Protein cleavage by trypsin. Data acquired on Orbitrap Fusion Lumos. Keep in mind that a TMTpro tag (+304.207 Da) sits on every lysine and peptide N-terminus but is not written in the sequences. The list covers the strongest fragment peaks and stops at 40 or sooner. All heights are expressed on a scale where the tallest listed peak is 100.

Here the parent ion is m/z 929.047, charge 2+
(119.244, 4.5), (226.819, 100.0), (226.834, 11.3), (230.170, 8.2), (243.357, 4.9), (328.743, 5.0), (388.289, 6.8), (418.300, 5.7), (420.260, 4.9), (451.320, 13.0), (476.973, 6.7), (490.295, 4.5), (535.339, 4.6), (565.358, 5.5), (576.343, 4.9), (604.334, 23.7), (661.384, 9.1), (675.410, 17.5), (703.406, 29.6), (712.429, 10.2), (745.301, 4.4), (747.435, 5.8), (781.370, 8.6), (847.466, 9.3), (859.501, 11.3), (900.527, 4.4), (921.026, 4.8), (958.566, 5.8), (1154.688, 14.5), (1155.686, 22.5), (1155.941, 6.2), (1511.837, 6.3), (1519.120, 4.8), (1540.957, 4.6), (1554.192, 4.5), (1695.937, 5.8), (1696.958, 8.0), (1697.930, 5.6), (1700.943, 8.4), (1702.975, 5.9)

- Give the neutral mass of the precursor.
  By the relation M = (m/z − 1.00728) × 2, M is 1856.079 Da.

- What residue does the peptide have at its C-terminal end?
  The residue is lysine (K).

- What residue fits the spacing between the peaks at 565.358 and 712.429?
  Delta = 147.071; match: phenylalanine (F) (residue mass 147.068).

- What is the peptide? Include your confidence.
  GQNVPVVFFNK (confidence 0.99)

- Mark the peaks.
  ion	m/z
y1	451.320
b2	490.295
y2	565.358
a3	576.343
b3	604.334
a4	675.410
b4	703.406
y3	712.429
y4	859.501
y5	958.566
y7	1154.688

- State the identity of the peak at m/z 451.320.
  At m/z 451.320 the ion is y1, which denotes the last residue (K), charge 1+.